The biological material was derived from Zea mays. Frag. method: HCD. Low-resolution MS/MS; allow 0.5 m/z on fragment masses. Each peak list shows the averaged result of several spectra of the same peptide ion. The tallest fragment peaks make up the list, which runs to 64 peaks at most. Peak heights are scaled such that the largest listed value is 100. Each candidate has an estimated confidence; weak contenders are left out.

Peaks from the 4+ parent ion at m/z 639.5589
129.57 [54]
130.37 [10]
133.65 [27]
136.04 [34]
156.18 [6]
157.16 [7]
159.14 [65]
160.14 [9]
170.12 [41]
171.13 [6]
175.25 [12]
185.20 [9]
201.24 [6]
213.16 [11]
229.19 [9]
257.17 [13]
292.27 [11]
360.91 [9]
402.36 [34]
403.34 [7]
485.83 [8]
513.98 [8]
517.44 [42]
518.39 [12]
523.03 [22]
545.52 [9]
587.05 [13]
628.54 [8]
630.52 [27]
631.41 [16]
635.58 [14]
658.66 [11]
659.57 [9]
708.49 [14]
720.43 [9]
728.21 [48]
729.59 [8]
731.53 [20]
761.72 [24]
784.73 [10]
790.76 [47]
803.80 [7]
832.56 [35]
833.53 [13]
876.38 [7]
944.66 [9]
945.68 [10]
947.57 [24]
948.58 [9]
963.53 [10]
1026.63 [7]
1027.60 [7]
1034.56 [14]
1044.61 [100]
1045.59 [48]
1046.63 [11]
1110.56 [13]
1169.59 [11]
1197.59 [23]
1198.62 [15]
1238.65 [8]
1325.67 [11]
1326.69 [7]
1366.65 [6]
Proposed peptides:
* WSC[+57.0215]FRPWEAYKPDTTIDLNR | 0.99
Chemical formula: C116H167N31O33S
Explained intensity: 55%
Bond coverage: 12 of 19
Stretches of unproven order: F4-Y10, L18-N19
Fragment annotation: y9 (1044.61); imm. W (159.14); y9 M+1 (1045.59); y19^3 (790.76); y4 (517.44); y7 (832.56); imm. Y (136.04); y3 (402.36); y5 (630.52); y18^3 (761.72); y8 (947.57); y9^2 (523.03); y6 (731.53); y17^3 (708.49); y10^2 (587.05); y7 M+1 (833.53); y1 (175.25); y4 M+1 (518.39); b15^2 (963.53); y8 M+1 (948.58); b5-17 (720.43); y3 M+1 (403.34); y9-18 (1026.63); y1-18 (157.16); b10-17 (1366.65)